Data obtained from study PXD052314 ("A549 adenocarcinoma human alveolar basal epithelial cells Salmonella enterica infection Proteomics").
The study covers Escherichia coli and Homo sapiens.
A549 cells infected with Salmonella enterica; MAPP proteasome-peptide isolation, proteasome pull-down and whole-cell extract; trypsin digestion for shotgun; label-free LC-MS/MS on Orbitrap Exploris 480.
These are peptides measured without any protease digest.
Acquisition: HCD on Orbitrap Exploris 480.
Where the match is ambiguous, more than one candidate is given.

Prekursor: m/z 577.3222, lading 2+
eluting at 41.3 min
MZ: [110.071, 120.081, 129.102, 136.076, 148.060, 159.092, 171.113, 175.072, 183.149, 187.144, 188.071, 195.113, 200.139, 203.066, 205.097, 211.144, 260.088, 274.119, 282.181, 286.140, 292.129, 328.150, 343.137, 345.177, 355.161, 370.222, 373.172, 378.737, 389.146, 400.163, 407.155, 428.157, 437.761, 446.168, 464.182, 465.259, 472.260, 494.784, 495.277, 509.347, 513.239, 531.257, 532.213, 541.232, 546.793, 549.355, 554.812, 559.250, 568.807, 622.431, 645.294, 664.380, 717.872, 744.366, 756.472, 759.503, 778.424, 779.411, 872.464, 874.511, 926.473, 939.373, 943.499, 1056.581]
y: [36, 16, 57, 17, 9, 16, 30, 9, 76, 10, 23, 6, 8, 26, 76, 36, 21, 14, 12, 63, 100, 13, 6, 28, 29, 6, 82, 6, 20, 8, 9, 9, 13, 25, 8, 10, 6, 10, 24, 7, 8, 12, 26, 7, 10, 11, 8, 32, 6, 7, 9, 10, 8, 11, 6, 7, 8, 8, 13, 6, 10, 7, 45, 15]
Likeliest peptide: PLAKVIHDNF
Conf.: 99%
PTMs: none; Chemical formula: C54H84N14O14; Calculated monoisotopic mass: 1152.6291 Da; Error: +0.6 ppm; Share of listed intensity explained: 28%; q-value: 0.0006; Source protein: Glyceraldehyde-3-phosphate dehydrogenase (GAPDH, P04406); Position in protein: 159-168; Taxon: Homo sapiens; Order not shown by the fragments: H7-D8
Fragment matches:
Imm-H	110.071
Imm-F	120.081
a2	183.149
b2	211.144
b3	282.181
b8++	437.761
y8++	472.260
b9++	494.784
b5	509.347
y4	532.213
prec-NH3++	568.807
b6	622.431
y5	645.294
y6	744.366
y7	872.464
b8	874.511
y8-NH3	926.473
y8	943.499
y9	1056.581